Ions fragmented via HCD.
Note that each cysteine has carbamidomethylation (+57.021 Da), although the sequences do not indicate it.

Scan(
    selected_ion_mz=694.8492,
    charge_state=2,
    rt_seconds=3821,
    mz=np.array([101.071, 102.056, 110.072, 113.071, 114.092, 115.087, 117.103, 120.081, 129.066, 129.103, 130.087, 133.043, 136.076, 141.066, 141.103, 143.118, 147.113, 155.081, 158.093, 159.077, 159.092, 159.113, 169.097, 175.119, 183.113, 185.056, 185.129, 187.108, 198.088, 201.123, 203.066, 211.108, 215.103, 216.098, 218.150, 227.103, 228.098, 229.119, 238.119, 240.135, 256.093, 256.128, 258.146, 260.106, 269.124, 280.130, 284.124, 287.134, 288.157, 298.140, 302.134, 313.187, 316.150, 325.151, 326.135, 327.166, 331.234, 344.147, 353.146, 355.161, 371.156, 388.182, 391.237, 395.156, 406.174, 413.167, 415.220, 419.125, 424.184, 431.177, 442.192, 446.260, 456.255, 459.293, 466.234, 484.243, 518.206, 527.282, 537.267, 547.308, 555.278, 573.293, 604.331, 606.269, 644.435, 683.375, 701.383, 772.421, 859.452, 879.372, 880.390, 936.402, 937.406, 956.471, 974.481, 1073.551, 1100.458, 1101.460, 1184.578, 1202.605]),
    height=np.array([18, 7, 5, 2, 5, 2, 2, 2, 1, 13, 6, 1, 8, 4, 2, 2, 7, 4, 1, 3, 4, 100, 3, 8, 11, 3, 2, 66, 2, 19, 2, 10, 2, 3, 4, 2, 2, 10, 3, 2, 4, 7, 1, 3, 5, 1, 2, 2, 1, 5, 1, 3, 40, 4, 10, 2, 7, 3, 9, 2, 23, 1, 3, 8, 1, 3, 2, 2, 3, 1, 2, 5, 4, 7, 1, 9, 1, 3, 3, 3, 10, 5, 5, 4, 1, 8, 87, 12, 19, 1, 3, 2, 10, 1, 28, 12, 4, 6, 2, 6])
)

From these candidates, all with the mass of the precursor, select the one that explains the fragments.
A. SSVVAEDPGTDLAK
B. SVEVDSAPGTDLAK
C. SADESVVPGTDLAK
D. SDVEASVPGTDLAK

B. Matched fragment ions of the b and y series: 8 for A, 14 for B, 8 for C and 10 for D.

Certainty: secure, 99%
Peak identities: 102.056 [imm. E]; 129.103 [y(1)-18]; 130.087 [y(1)-17]; 147.113 [y(1)]; 155.081 [int. PG]; 159.113 [a(2)]; 169.097 [b(2)-18]; 185.056 [int. DS-18]; 185.129 [int. LA]; 187.108 [b(2)]; 201.123 [y(2)-17]; 203.066 [int. DS]; 211.108 [int. VE-18]; 215.103 [int. VD]; 218.150 [y(2)]; 229.119 [int. VE]; 238.119 [int. SAP-18]; 256.128 [int. SAP]; 284.124 [int. VDS-18]; 288.157 [a(3)]; 298.140 [b(3)-18]; 302.134 [int. VDS]; 316.150 [b(3)]; 326.135 [int. EVD-18]; 327.166 [int. APGT]; 331.234 [y(3)]; 344.147 [int. EVD]; 371.156 [int. DSAP]; 415.220 [b(4)]; 431.177 [int. EVDS]; 446.260 [y(4)]; 484.243 [int. PGTDL]; 547.308 [y(5)]; 555.278 [int. PGTDLA]; 604.331 [y(6)]; 683.375 [y(7)-18]; 701.383 [y(7)]; 772.421 [y(8)]; 859.452 [y(9)]; 956.471 [y(10)-18]; 974.481 [y(10)]; 1073.551 [y(11)]; 1184.578 [y(12)-18]
Probable co-eluting peptide: ASQYGWSGNMER (2+, m/z 693.30): 159.077 [b(2)]; 175.119 [y(1)]; 287.134 [b(3)]; 606.269 [y(5)]; 879.372 [y(7)]; 936.402 [y(8)]